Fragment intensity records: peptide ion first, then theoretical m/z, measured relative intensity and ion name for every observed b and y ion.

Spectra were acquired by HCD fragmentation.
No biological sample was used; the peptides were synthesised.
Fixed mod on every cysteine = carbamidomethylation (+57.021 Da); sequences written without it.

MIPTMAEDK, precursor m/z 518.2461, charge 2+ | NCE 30
147.1128 3 y1
245.1318 16 b2
262.1397 8 y2
347.6574 1 y6++
391.1823 3 y3
396.1838 90 y7++
462.2195 9 y4
593.2599 19 y5
694.3076 22 y6
774.3525 1 b7
791.3604 100 y7
904.4445 1 y8

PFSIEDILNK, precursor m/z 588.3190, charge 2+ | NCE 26
245.1284 70 b2
261.1557 22 y2
332.1605 27 b3
374.2398 12 y3
445.2445 6 b4
466.2584 1 y8++
487.3239 13 y4
539.7926 6 y9++
574.2871 7 b5
602.3508 12 y5
689.3141 12 b6
731.3934 26 y6
802.3981 7 b7
844.4775 16 y7
915.4822 5 b8
931.5095 100 y8
1029.5251 2 b9
1078.5779 27 y9

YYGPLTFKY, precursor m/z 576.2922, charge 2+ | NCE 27
182.0812 9 y1
310.1761 9 y2
327.1339 20 b2
384.1554 7 b3
384.7182 6 y6++
413.2289 3 y7++
457.2445 7 y3
494.7606 2 y8++
558.2922 10 y4
594.2922 1 b5
671.3763 3 y5
695.3399 1 b6
768.4291 15 y6
825.4505 100 y7
842.4083 1 b7
970.5033 2 b8
988.5139 23 y8

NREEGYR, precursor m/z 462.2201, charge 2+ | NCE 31
175.1190 100 y1
271.1513 16 b2
338.1823 7 y2
395.2037 68 y3
400.1939 10 b3
405.1987 18 y6++
524.2463 37 y4
529.2365 40 b4
586.2579 55 b5
653.2889 76 y5
749.3213 66 b6

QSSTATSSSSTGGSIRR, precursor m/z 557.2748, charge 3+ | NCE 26
175.1190 4 y1
216.0979 4 b2
460.7491 6 y9++
504.2651 8 y10++
547.7811 34 y11++
598.3049 100 y12++
633.8235 53 y13++
684.3473 23 y14++
727.8633 53 y15++
771.3793 17 y16++

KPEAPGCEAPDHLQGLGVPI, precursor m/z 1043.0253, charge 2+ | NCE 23
226.1550 1 b2
229.1547 4 y2
355.1976 1 b3
426.2347 2 b4
683.4086 1 y7
765.8539 2 b14++
794.3646 2 b15++
850.9067 9 b16++
869.3822 1 b8
879.4174 12 b17++
928.9516 100 b18++
930.4515 1 y18++
940.4193 2 b9
977.4780 2 b19++
978.9778 1 y19++
1145.6313 1 y11
1152.4990 1 b11
1216.6685 1 y12
1402.6420 1 b13

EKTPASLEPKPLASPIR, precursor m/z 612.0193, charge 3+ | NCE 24
175.1190 1 y1
258.1448 13 b2
359.1925 20 b3
377.2345 9 y7++
385.2558 1 y3
472.2878 1 y4
489.8084 15 y9++
541.2980 1 b10++
543.3250 3 y5
554.3297 1 y10++
610.8717 2 y11++
614.3144 1 b6
654.3877 5 y12++
656.4090 1 y6
689.9062 3 y13++
727.3985 1 b7
738.4327 100 y14++
753.4617 18 y7
788.9565 63 y15++
856.4411 5 b8
978.6095 5 y9
1081.5887 1 b10